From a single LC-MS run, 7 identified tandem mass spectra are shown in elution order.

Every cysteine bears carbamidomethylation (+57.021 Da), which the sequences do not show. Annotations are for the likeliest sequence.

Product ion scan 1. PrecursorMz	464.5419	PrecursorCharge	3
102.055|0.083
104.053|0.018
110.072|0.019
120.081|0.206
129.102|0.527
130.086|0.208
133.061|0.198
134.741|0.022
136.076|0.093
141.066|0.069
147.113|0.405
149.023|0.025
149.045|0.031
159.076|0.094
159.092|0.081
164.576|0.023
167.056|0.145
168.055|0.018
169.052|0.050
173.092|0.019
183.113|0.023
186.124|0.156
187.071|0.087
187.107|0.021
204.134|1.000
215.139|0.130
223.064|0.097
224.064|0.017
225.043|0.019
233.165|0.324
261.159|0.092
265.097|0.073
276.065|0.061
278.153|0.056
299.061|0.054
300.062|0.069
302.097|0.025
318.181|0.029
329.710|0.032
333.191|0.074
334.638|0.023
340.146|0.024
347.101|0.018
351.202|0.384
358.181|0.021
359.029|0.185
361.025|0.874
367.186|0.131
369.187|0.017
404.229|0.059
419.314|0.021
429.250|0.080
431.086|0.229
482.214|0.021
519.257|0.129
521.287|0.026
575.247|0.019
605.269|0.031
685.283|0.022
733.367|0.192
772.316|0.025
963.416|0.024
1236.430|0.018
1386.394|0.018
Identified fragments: 102.055: imm E; 104.053: imm M; 129.102: y1-H2O; 130.086: y1-NH3; 147.113: y1; 215.139: a2; 278.153: y2; 358.181: y6-H2O^2; 367.186: y6^2; 482.214: y8^2; 521.287: y4; 575.247: y10^2; 733.367: y6; 963.416: y8
Best hit: LEGEDDPDRSMK, probability 99%
Theoretical neutral mass: 1390.6035 Da; Bond coverage: 6 of 11

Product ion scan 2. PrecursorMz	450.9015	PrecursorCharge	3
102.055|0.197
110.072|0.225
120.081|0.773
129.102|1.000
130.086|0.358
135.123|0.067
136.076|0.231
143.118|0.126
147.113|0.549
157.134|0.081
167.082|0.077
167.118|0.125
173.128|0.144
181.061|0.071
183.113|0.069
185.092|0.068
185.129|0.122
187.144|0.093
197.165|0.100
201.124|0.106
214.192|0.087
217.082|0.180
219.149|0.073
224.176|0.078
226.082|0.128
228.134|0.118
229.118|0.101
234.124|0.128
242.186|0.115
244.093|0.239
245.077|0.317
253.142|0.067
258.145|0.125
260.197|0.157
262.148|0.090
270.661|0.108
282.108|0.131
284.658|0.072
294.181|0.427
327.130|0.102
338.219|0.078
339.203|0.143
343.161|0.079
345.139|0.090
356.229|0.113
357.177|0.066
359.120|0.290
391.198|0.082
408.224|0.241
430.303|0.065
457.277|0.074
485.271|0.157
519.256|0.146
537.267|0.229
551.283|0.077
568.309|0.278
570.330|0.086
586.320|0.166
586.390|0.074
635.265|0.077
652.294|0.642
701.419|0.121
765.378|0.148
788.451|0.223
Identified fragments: 102.055: imm E; 120.081: imm F; 129.102: y1-H2O; 130.086: y1-NH3; 147.113: y1; 214.192: a2; 217.082: int(DE-CO); 224.176: b2-H2O; 226.082: int(NE-H2O); 228.134: int(LN); 229.118: int(LD); 242.186: b2; 244.093: int(NE); 245.077: int(DE); 284.658: b5-H2O^2; 294.181: y2; 327.130: int(NET-H2O); 338.219: b3-H2O; 339.203: b3-NH3; 345.139: int(NET); 356.229: b3; 357.177: int(LNE); 359.120: int(DEN); 391.198: y3-NH3; 408.224: y3; 457.277: a4; 485.271: b4; 519.256: y4-H2O; 537.267: y4; 568.309: b5-H2O; 586.320: b5; 635.265: y5-NH3; 652.294: y5; 765.378: y6
Best hit: KLNETLDENFK, probability 99%
Theoretical neutral mass: 1349.6827 Da; Bond coverage: 9 of 10
Likely co-fragmented peptide: LSDGVAVLK [z=2] - 201.124: b2; 260.197: y2; 430.303: y4; 586.390: y6; 701.419: y7; 788.451: y8

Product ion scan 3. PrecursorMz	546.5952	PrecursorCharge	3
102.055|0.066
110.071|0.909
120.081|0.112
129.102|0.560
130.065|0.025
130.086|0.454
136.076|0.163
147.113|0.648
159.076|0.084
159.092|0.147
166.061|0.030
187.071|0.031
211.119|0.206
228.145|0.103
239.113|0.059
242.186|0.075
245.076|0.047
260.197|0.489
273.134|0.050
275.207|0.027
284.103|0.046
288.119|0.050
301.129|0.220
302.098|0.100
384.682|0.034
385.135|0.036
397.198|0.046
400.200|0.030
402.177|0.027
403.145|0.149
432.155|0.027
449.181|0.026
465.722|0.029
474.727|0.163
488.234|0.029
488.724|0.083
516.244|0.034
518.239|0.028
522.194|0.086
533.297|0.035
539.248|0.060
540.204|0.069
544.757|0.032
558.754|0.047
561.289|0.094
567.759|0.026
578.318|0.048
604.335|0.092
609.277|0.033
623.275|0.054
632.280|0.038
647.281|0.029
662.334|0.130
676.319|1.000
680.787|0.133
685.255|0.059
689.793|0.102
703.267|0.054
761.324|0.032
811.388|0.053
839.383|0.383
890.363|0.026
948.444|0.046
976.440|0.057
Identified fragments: 102.055: imm E; 110.071: imm H; 120.081: imm F; 129.102: y1-H2O; 130.086: y1-NH3; 136.076: imm Y; 147.113: y1; 159.076: int(TG); 159.092: imm W; 187.071: int(GE); 211.119: b2-NH3; 228.145: b2; 239.113: int(HT); 242.186: y2-H2O; 245.076: int(ED); 260.197: y2; 273.134: int(YH-CO); 288.119: int(TGE); 301.129: int(YH); 302.098: int(GED); 397.198: b3-NH3; 400.200: y7^2; 402.177: int(YHT); 403.145: int(TGED); 449.181: int(WFD); 488.724: b7^2; 533.297: a4; 539.248: b8^2; 558.754: b9-H2O^2; 561.289: b4; 567.759: b9^2; 623.275: b10-H2O^2; 632.280: b10^2; 662.334: y6; 676.319: b5; 680.787: b11-H2O^2; 689.793: b11^2; 811.388: a6; 839.383: b6; 948.444: a7; 976.440: b7
Best hit: ARWFDYHTGEDIK, probability 99%
Theoretical neutral mass: 1636.7634 Da; Bond coverage: 10 of 12
Likely co-fragmented peptide: RTEMENEFVLIKK [z=3] - 275.207: y2; 518.239: b4; 647.281: b5; 761.324: b6; 890.363: b7

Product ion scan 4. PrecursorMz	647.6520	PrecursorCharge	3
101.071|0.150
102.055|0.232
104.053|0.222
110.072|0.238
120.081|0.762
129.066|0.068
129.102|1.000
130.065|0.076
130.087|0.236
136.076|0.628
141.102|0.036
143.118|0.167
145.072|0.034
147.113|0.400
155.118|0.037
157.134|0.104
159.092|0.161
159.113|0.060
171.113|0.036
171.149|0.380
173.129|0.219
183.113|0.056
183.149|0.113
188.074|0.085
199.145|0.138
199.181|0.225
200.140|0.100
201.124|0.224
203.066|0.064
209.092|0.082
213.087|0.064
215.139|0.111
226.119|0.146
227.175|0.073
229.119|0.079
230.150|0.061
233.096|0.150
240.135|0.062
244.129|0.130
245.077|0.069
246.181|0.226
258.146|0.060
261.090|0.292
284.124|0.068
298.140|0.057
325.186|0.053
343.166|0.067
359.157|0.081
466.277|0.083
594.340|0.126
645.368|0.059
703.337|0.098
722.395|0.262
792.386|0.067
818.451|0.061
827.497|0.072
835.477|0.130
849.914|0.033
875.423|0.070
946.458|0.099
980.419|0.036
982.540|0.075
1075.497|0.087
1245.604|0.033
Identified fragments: 101.071: imm Q; 102.055: imm E; 120.081: imm F; 129.102: y1-H2O; 130.087: y1-NH3; 136.076: imm Y; 147.113: y1; 226.119: b2-H2O; 244.129: b2; 466.277: y3; 594.340: y4; 722.395: y5; 792.386: y12^2; 818.451: y6-NH3; 835.477: y6; 982.540: y7
Best hit: DKNLDDEEFLQQYRK, probability 99%
Theoretical neutral mass: 1939.9276 Da; Bond coverage: 8 of 14

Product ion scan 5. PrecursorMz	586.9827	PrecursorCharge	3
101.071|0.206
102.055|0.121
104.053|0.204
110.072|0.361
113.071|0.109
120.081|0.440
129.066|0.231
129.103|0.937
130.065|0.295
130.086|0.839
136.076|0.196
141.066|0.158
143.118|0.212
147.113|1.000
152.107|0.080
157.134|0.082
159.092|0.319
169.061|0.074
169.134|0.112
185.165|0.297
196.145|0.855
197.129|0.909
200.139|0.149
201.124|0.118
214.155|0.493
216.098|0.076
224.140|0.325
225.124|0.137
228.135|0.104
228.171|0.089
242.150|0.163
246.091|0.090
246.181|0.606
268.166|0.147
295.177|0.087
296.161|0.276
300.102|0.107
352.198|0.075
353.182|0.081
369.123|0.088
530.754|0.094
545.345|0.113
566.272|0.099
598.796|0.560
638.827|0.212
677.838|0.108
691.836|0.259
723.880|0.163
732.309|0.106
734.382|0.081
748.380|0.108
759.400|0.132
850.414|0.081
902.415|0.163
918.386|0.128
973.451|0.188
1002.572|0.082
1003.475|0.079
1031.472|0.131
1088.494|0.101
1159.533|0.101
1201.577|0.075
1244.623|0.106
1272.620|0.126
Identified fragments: 101.071: a1; 129.066: int(AG); 129.103: y1-H2O; 130.086: y1-NH3; 147.113: y1; 159.092: imm W; 200.139: int(LN-CO); 214.155: a2; 224.140: b2-H2O; 225.124: b2-NH3; 228.135: int(LN); 228.171: y2-H2O; 242.150: b2; 246.181: y2; 295.177: b3-H2O; 296.161: b3-NH3; 352.198: b4-H2O; 353.182: b4-NH3; 545.345: y4; 598.796: b11-H2O^2; 638.827: y10^2; 691.836: b12-H2O^2; 723.880: y12^2; 748.380: b13-H2O^2; 759.400: y13^2; 1002.572: y8
Best hit: QLAGLNCSVRDWIVK, probability 99%
Theoretical neutral mass: 1757.9247 Da; Bond coverage: 7 of 14

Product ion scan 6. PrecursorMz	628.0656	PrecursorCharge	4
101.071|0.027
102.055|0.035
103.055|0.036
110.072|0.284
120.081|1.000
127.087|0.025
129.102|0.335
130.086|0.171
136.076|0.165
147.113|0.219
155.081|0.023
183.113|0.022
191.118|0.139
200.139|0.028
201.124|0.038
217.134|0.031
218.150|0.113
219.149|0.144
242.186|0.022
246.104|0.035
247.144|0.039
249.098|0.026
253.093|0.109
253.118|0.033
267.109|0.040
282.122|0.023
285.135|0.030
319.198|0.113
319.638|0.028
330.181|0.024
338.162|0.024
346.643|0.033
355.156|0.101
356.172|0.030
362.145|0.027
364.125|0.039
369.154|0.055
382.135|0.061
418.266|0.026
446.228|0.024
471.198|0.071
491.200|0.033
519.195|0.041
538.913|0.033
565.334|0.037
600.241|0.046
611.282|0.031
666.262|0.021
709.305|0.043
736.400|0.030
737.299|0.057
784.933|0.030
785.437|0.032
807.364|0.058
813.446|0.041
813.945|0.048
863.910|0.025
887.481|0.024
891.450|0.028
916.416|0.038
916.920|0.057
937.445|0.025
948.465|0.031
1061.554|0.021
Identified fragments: 101.071: imm Q; 102.055: imm E; 110.072: imm H; 120.081: imm F; 127.087: int(GP-CO); 129.102: y1-H2O; 130.086: y1-NH3; 147.113: y1; 155.081: int(GP); 191.118: a2; 200.139: y2-H2O; 201.124: y2-NH3; 218.150: y2; 219.149: int(FV-CO); 247.144: int(FV); 249.098: int(EH-H2O); 253.093: int(HD); 267.109: int(EH); 285.135: int(FH); 319.198: y3; 338.162: b3-H2O; 356.172: b3; 364.125: int(HDE-H2O); 369.154: b6^2; 382.135: int(HDE); 418.266: y4; 471.198: b4; 519.195: int(HDEH); 565.334: y5; 600.241: b5; 611.282: b15^3; 709.305: a6; 736.400: y12^2; 737.299: b6; 784.933: y13^2; 785.437: y13^2 iso1; 813.446: y14^2; 813.945: y14^2 iso1; 916.416: b15^2; 916.920: b15^2 iso1
Best hit: AFHDEHFGPFFRTNQIFVTAK, probability 99%
Theoretical neutral mass: 2508.2339 Da; Bond coverage: 13 of 20

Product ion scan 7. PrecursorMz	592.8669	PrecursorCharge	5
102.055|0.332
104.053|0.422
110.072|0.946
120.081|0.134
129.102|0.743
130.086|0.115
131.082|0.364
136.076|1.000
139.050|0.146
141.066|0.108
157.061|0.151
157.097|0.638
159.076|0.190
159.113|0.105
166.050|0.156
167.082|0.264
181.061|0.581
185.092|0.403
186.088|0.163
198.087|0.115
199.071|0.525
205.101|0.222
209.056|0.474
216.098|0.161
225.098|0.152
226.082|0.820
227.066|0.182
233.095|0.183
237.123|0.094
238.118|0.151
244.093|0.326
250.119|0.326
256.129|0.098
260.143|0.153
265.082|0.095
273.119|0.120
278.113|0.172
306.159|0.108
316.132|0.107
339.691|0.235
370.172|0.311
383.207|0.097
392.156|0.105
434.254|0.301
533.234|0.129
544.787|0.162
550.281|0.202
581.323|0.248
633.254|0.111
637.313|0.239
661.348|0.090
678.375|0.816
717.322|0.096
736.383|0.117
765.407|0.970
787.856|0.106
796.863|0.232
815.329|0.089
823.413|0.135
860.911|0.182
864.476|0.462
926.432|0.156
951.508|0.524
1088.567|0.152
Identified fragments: 102.055: a1; 104.053: imm M; 110.072: imm H; 120.081: imm F; 129.102: y1-H2O; 130.086: y1-NH3; 131.082: int(SA-CO); 136.076: imm Y; 141.066: int(SA-H2O); 157.097: int(PS-CO); 159.076: int(SA); 167.082: int(PS-H2O); 185.092: int(PS); 186.088: int(AN); 205.101: int(TM-CO); 216.098: a2; 225.098: int(HS); 226.082: b2-H2O; 227.066: b2-NH3; 233.095: int(TM); 238.118: int(PSA-H2O); 244.093: b2; 250.119: int(NY-CO); 256.129: int(PSA); 260.143: int(MK); 273.119: int(SAN); 278.113: int(NY); 339.691: y5^2; 370.172: int(NPSA); 383.207: y6^2; 434.254: y3; 533.234: int(PSANY); 544.787: y9^2; 581.323: y4; 661.348: y5-NH3; 678.375: y5; 765.407: y6; 787.856: y13-H2O^2; 796.863: y13^2; 860.911: y14^2; 864.476: y7; 926.432: y15^2; 951.508: y8; 1088.567: y9
Best hit: ENPSANYTTMMKEEMDHSVSPFMRK, probability 90%
Theoretical neutral mass: 2959.2973 Da; Bond coverage: 11 of 24

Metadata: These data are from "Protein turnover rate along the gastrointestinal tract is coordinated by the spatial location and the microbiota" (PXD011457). The sample was sourced from Mus musculus. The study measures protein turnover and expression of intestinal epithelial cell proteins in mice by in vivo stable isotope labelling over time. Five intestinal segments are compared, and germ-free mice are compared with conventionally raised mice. Sample details: fraction: SAX fraction pH 3. Protein cleavage by trypsin. Acquired with HCD fragmentation.